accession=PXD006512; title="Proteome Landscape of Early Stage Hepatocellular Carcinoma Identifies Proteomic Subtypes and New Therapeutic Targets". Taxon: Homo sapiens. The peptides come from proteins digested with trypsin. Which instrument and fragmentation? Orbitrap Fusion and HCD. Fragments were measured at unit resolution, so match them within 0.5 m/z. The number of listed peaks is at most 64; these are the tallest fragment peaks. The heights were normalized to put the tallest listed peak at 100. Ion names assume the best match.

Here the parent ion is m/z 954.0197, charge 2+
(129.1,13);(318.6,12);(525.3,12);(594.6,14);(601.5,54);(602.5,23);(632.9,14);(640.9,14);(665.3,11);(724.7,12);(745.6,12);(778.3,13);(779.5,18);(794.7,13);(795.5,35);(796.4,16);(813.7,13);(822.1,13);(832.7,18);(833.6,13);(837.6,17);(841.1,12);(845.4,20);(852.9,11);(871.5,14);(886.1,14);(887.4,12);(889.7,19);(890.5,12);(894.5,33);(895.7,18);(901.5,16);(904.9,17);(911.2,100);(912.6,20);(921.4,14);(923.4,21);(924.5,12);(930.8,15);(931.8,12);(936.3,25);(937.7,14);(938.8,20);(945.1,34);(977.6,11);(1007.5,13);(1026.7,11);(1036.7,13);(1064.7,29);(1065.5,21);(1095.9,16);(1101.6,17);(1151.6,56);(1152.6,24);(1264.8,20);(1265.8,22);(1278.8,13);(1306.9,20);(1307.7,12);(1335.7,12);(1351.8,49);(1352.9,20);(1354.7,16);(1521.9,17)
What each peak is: y5 (601.5), y6 (795.5), y7 (894.5), y9 (1064.7), y10 (1151.6), y11 (1264.8), y11^2+ (632.9), y12 (1351.8), y14 (1521.9), b2 (129.1), b14 (1306.9), a14 (1278.8), precursor-H2O^2+ (945.1), y5 M+1 (602.5), y6 M+1 (796.4), y9 M+1 (1065.5), y10 M+1 (1152.6), b14 M+1 (1307.7), y12 M+1 (1352.9)
Top candidate: AGLGSGLSLSGLVH[Carbamidomethyl]PELSR [likely]